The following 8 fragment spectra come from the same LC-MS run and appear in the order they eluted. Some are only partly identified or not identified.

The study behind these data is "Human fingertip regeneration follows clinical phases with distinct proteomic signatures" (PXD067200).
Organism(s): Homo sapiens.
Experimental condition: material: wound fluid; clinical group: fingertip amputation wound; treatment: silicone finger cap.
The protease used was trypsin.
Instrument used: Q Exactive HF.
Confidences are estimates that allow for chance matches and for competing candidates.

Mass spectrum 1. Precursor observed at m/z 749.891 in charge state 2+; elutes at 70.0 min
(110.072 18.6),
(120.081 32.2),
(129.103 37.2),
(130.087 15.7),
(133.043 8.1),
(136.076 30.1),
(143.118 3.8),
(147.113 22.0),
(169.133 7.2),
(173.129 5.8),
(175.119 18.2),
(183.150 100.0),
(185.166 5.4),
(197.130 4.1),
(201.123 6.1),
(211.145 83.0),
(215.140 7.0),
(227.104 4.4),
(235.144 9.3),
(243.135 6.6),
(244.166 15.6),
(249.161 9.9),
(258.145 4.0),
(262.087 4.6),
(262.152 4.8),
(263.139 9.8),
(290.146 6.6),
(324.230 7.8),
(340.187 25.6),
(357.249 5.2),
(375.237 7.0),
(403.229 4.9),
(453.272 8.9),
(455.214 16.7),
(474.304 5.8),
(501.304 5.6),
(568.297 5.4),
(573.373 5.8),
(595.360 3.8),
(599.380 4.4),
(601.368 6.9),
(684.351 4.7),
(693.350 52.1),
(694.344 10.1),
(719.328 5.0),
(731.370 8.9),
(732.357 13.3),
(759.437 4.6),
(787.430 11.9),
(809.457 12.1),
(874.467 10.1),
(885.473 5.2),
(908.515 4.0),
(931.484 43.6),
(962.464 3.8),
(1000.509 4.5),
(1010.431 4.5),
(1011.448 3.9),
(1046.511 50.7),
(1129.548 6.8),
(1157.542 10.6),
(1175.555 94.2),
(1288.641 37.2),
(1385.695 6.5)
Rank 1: IPIEDGS[Formyl]GEVVLSR, 0.70 / IPIEDGSGEVVLS[Formyl]R, 0.05 / something else, 0.25
Localization is not certain.
Identified fragments, assuming the first: a2 at 183.150 | y11 at 1175.555 | b2 at 211.145 | y13++ at 693.350 | y10 at 1046.511 | y9 at 931.484 | y12 at 1288.641 | PIE internal at 340.187 | y1 at 175.119 | PIED internal at 455.214 | y11-H2O at 1157.542 | y8 at 874.467 | b4 at 453.272 | b3 at 324.230 | IE-CO internal at 215.140 | y3 at 375.237 | IE internal at 243.135 | y13 at 1385.695 | LS internal at 201.123 | y5 at 573.373 | LS-CO internal at 173.129 | y4 at 474.304 | b5 at 568.297 | y2 at 262.152 | y13-H2O++ at 684.351 | y7 at 759.437

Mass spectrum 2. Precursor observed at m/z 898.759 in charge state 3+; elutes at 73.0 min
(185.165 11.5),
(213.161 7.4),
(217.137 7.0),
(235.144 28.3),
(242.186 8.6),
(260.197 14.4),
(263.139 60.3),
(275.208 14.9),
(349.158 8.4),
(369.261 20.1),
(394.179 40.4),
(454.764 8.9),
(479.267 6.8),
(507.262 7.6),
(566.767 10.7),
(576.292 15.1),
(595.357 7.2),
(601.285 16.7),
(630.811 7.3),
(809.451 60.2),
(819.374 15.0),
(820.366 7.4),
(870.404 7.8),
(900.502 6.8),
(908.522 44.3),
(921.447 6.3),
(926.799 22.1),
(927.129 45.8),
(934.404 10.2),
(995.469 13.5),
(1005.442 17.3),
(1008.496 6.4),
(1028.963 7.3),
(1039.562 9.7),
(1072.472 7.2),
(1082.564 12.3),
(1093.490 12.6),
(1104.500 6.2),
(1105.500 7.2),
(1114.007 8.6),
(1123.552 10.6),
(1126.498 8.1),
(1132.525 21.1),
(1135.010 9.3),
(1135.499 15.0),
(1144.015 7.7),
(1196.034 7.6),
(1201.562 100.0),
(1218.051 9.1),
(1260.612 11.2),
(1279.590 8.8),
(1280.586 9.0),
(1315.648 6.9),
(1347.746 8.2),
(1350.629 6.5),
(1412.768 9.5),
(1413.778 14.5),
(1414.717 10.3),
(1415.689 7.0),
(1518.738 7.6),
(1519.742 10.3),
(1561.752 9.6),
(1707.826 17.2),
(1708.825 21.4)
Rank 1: LVRPEVDVM[Oxidation]C[Carbamidomethyl]T[Formyl]AFHDNEETFLK, 0.90
Elemental formula: C117H180N30O39S2; Share of listed intensity explained: 30%
Identified fragments: b7 at 809.451 | b8 at 908.522 | y9 at 1132.525 | b3 at 369.261 | b19-H2O++ at 1135.499 | y2 at 260.197 | y8 at 995.469 | a2 at 185.165 | y9++ at 566.767 | y15-H2O++ at 934.404 | b20++ at 1218.051 | y10 isotope at 1280.586 | b8++ at 454.764 | y10 at 1279.590 | y2-H2O at 242.186 | y13++ at 820.366 | b2 at 213.161 | b5 at 595.357 | y11 at 1350.629

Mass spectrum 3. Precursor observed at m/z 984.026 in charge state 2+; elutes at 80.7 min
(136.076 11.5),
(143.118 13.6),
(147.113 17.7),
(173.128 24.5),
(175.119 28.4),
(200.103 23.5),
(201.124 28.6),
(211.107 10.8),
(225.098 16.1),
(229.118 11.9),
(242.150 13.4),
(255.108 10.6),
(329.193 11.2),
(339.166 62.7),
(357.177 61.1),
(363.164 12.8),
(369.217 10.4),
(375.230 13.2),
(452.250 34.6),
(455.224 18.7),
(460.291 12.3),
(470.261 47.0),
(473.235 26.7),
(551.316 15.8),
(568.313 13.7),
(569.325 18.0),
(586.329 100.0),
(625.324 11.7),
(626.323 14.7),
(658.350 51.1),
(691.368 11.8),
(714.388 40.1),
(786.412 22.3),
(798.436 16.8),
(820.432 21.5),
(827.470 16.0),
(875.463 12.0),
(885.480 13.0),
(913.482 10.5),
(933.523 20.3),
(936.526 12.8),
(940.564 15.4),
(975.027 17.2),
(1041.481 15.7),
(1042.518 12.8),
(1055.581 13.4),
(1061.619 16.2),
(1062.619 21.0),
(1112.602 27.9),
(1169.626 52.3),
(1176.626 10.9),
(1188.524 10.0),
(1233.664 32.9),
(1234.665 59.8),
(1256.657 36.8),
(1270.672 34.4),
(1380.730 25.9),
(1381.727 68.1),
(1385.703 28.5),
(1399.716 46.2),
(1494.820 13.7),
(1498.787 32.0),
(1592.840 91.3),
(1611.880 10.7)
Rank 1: EVQLVE[Carbamidomethyl]TGGGLIQPGGSLR, 0.70 / something else, 0.30
Identified fragments: y6 at 586.329 | b16 at 1592.840 | b13 at 1381.727 | b3-H2O at 339.166 | b3 at 357.177 | b4 at 470.261 | y7 at 714.388 | b4-H2O at 452.250 | a2 at 201.124 | y1 at 175.119 | y14-H2O at 1380.730 | b5 at 569.325 | precursor-H2O++ at 975.027 | y8 at 827.470 | b5-H2O at 551.316 | y9 at 940.564 | y6-H2O at 568.313 | QL internal at 242.150 | y3 at 375.230 | b2 at 229.118 | b2-H2O at 211.107

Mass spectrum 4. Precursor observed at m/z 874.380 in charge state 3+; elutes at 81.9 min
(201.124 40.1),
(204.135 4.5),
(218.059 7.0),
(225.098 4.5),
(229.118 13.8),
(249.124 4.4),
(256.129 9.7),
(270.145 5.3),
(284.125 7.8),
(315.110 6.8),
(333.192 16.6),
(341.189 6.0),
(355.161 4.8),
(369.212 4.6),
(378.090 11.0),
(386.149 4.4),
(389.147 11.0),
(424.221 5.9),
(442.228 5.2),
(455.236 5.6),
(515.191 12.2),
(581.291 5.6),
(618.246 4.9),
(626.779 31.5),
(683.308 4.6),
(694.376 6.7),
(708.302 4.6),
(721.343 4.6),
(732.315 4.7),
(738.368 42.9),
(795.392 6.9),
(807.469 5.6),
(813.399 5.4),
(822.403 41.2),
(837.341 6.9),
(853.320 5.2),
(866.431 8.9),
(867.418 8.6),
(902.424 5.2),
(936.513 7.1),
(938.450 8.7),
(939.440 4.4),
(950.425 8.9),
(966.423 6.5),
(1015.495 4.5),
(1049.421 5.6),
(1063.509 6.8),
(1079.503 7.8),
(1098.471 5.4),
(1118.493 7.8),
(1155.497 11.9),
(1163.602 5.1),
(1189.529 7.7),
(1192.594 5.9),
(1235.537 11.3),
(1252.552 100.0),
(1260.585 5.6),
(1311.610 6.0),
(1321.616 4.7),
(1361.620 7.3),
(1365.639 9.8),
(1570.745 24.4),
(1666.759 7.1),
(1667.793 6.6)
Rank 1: DLC[Carbamidomethyl]GC[Carbamidomethyl]YSVSS[Formyl]VLPGC[Carbamidomethyl]AEPWNHGK, 0.40 / DLC[Carbamidomethyl]GC[Carbamidomethyl]YSVS[Formyl]SVLPGC[Carbamidomethyl]AEPWNHGK, 0.40 / DLC[Carbamidomethyl]GC[Carbamidomethyl]YS[Formyl]VSSVLPGC[Carbamidomethyl]AEPWNHGK, 0.05
Localization is not certain.
Identified fragments, assuming the first: y11 at 1252.552 | y6 at 738.368 | a2 at 201.124 | y11++ at 626.779 | b2 at 229.118 | PGC[Carbamidomethyl]AE internal at 515.191 | y10 at 1155.497 | y11-NH3 at 1235.537 | C[Carbamidomethyl]GC[Carbamidomethyl] internal at 378.090 | b3 at 389.147 | y12 at 1365.639 | y8 at 938.450 | y7 at 867.418 | y15 at 1666.759 | C[Carbamidomethyl]G internal at 218.059 | PGC[Carbamidomethyl] internal at 315.110 | y3 at 341.189 | y4 at 455.236 | y9 at 1098.471 | y6-NH3 at 721.343 | y2 at 204.135 | PGC[Carbamidomethyl]A internal at 386.149

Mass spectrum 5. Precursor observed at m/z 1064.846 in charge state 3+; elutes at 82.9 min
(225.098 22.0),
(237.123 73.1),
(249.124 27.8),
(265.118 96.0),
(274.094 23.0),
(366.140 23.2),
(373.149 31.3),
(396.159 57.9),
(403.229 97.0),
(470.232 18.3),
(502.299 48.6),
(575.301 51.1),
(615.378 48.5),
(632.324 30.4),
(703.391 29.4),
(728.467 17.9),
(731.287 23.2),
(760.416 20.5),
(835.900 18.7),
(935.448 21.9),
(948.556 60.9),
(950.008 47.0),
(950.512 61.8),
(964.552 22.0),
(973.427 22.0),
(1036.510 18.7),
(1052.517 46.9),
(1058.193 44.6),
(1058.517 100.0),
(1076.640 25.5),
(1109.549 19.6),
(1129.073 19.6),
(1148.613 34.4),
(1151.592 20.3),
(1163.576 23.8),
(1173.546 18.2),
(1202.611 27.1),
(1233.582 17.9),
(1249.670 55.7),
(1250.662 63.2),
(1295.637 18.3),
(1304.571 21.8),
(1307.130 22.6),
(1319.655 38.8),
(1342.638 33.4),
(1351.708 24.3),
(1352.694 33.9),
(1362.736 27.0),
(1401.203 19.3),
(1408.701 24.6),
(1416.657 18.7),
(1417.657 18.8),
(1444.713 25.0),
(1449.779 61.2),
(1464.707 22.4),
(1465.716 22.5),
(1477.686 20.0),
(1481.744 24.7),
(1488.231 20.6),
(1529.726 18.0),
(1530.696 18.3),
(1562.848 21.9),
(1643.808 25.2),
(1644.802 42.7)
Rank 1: TYMLAFDVNDEK[Carbamidomethyl]NWGLSVYADKPETTK, 0.15 / TYMLAFD[Carbamidomethyl]VNDEKNWGLSVYADKPETTK, 0.10 / TYMLAFDVND[Carbamidomethyl]EKNWGLSVYADKPETTK, 0.10 / TYMLAFDVNDE[Carbamidomethyl]KNWGLSVYADKPETTK, 0.05 / something else, 0.60
Localization is not certain.
Identified fragments, assuming the first: b2 at 265.118 | a2 at 237.123 | b3 at 396.159 | y5 at 575.301 | y9 at 1052.517 | y23++ at 1342.638 | y6 at 703.391 | y12 at 1351.708 | y22++ at 1307.130 | y25++ at 1464.707 | y10 at 1151.592 | y21++ at 1233.582

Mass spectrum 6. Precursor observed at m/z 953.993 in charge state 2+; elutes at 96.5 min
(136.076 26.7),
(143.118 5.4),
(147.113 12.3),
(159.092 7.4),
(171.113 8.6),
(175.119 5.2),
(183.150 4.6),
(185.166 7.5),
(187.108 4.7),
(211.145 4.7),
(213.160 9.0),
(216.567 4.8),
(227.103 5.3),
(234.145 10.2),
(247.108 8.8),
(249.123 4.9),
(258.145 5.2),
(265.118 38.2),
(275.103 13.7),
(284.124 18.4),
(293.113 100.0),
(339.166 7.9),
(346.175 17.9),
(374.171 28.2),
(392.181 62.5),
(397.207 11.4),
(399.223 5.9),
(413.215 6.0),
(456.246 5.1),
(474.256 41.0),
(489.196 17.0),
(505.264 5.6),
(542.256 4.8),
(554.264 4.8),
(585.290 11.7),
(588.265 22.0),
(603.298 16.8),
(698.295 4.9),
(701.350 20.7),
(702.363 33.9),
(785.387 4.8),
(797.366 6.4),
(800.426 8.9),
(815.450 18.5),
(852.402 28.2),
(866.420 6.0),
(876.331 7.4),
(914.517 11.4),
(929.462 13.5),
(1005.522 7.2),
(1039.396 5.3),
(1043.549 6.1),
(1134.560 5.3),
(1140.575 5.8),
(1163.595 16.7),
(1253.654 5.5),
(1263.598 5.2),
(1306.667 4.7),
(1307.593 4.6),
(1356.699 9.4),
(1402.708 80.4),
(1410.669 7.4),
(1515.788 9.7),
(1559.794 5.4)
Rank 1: EYVLPS[Formyl]FEVIVEPTEK, 0.85 / something else, 0.15
Elemental formula: C89H135N17O29; Share of listed intensity explained: 67%
Identified fragments: b2 at 293.113 | y12 at 1402.708 | b3 at 392.181 | y4 at 474.256 | a2 at 265.118 | y6 at 702.363 | b3-H2O at 374.171 | imm(Y) at 136.076 | PS[Formyl]FEV internal at 588.265 | PS[Formyl]FEVI internal at 701.350 | y7 at 815.450 | PS[Formyl]FE internal at 489.196 | y5 at 603.298 | b2-H2O at 275.103 | y1 at 147.113 | y5-H2O at 585.290 | y8 at 914.517 | y13 at 1515.788 | VL internal at 213.160 | VL-CO internal at 185.166 | b4 at 505.264 | EP internal at 227.103 | y2-H2O at 258.145 | y4-H2O at 456.246 | LP internal at 211.145 | LP-CO internal at 183.150

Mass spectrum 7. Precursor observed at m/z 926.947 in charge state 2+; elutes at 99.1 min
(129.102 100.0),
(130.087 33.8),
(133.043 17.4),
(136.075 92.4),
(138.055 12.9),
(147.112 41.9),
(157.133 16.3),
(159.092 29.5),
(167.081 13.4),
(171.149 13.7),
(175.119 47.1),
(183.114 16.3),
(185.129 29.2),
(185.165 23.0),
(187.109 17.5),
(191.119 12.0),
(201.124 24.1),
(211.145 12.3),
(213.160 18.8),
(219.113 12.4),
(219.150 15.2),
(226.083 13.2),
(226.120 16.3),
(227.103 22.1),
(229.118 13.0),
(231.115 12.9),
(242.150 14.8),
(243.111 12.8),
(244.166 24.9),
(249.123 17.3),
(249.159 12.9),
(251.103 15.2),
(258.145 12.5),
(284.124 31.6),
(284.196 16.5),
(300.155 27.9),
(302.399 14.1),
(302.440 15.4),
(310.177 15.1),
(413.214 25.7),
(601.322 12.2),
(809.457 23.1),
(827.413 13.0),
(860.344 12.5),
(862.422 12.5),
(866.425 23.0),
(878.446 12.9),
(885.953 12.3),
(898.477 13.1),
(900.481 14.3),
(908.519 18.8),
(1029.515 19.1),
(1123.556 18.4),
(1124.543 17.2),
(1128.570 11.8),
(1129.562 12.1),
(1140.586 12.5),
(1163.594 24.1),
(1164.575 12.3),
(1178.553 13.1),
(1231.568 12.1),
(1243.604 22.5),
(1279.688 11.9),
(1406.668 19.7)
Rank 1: ADLFYDVEALDLES[Formyl]PK, 0.85 / something else, 0.15
Elemental formula: C84H125N17O30; Share of listed intensity explained: 32%
Identified fragments: y1-H2O at 129.102 | imm(Y) at 136.075 | y1 at 147.112 | y1-NH3 at 130.087 | b3 at 300.155 | y2 at 244.166 | y11 at 1243.604 | y12 at 1406.668 | y9 at 1029.515 | y8 at 900.481 | y5 at 601.322 | y10 at 1128.570

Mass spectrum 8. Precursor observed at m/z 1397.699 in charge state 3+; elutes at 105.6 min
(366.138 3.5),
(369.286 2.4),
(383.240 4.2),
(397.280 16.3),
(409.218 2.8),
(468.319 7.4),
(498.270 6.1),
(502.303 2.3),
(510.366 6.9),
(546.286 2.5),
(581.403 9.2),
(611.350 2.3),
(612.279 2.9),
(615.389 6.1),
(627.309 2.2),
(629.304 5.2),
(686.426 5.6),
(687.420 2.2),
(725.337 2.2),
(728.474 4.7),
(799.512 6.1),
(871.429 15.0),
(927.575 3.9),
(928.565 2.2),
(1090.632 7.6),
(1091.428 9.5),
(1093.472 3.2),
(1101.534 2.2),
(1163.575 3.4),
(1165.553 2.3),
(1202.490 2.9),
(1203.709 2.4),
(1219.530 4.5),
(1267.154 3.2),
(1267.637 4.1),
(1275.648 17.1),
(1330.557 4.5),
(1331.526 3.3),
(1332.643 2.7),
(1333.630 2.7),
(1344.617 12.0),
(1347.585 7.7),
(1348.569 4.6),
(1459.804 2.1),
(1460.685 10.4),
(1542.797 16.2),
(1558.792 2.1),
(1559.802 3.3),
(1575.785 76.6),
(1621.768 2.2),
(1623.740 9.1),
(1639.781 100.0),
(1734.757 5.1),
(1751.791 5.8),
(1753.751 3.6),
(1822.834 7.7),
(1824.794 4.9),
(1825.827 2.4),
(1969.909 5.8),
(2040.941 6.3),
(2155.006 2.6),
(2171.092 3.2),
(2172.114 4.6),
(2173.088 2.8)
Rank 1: no peptide assigned